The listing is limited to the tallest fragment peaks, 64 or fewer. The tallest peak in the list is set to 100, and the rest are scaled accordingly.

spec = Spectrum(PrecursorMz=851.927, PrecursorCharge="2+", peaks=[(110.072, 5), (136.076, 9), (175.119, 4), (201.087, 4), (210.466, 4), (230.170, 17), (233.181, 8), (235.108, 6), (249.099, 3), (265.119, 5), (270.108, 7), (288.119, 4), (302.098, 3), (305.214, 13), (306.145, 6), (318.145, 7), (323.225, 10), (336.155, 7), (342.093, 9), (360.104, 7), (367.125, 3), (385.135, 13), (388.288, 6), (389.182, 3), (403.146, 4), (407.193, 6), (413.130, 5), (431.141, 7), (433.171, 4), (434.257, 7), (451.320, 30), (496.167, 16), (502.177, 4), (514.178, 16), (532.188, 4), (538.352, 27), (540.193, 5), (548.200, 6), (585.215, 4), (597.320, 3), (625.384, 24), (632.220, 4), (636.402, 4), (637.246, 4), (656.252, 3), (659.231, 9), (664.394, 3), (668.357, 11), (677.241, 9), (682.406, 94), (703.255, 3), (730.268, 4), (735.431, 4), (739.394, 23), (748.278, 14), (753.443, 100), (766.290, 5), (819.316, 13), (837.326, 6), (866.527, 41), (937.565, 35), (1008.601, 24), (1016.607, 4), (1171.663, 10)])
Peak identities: Y immonium 136.076, internal-YA 235.108, internal-TY 265.119, internal-DAT-H2O 270.108, internal-DAT 288.119, internal-DDA 302.098, intact tag 305.214, internal-YAA 306.145, internal-ATY-H2O 318.145, internal-ATY 336.155, b3-H2O 342.093, b3 360.104, a4 403.146, internal-ATYA 407.193, b4-H2O 413.130, b4 431.141, y1 451.320, b5-H2O 514.178, b5 532.188, y2 538.352, y3 625.384, y4-H2O 664.394, b6-H2O 677.241, y4 682.406, y5-H2O 735.431, b7-H2O 748.278, y5 753.443, b7 766.290, b8-H2O 819.316, b8 837.326, y6 866.527, y7 937.565, y8 1008.601, y9 1171.663
Rank 1: EDDATYAAIAGSSK[TMTpro]
ID confidence: 99%
Modified residues: a TMTpro tag on K14
Molecular formula: C66[13C]7H116N16[15N]2O28
Calculated monoisotopic mass: 1701.8382 Da
Matched intensity: 74%
Protein match: Myosin-binding protein C, cardiac-type-like (LOC103067958, A0A9F2R9T7)
Protein positions: 74-87
Order not shown by the fragments: E1-D3

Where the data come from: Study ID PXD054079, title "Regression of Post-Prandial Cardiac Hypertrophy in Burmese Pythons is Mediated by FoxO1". The sample analysed here came from Python bivittatus. Sample conditions: material: heart ventricle tissue; mixed: pooled feeding timepoints (TMT multiplex). The proteins were cleaved with trypsin. MS used: Q Exactive HF-X. The peak lists were processed by MaxQuant, which moves fragments of known charge to their 1+ m/z.